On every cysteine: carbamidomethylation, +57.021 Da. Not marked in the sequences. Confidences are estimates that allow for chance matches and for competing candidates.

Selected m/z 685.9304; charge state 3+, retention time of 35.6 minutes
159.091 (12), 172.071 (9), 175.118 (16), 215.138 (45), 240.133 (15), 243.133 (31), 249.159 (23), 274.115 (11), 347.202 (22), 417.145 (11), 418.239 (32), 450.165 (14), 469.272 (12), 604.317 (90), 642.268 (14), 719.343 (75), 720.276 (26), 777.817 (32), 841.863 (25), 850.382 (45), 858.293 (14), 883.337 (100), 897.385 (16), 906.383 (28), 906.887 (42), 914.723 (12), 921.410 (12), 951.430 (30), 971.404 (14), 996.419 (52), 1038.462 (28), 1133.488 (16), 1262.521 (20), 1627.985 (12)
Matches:
1. GNTCHCQCSTMDWATAR (confidence 99%)
Modified residues: only the fixed ones
Chemical formula: C79H122N28O29S4
Mass error: -5.9 ppm
Share of listed intensity explained: 50%
Observed mass: 2054.769 Da
Cleavage: one end was not made by the enzyme
Fragment assignments: 883.34 = y14-H2O++, 604.32 = y5+, 719.34 = y6+, 850.38 = y7+, 418.24 = y4+, 951.43 = y8+, 1038.46 = y9+, 347.20 = y3+, 175.12 = y1+, 858.29 = b7+, 159.09 = imm(W), 172.07 = b2+

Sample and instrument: The sample was obtained from Mus musculus. Experimental condition: material: neutrophils; treatment: fMLP; bait GST-Rac1-G15A; extract: GST-Rac1-G15A pull-down, high-pH reversed-phase fractions. The peptides result from digestion with trypsin. Mass spectrometer: Orbitrap Fusion Lumos. Fragmentation method: HCD.